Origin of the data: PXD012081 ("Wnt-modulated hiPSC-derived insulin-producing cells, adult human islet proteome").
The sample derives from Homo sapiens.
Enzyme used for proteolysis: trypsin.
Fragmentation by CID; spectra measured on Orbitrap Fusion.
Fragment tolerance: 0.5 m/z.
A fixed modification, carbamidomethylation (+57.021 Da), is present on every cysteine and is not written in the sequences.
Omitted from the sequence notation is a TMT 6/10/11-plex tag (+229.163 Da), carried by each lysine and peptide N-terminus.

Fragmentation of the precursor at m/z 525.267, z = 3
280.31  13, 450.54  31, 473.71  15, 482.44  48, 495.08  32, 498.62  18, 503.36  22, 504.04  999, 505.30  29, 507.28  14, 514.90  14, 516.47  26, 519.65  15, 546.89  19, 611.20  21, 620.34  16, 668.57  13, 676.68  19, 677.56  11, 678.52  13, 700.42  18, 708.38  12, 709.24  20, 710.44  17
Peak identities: y4+ = 611.20, y5-NH3+ = 709.24
Assignment: KM(ox)GGDEFCR
Estimated probability: 0.90
Modifications: oxidation on M2; Cleavages seen: 1 of 8; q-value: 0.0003; Protein: Atlastin-2 (ATL2, Q8NHH9); Location: 434-442; Order not shown by the fragments: K1-D5, E6-R9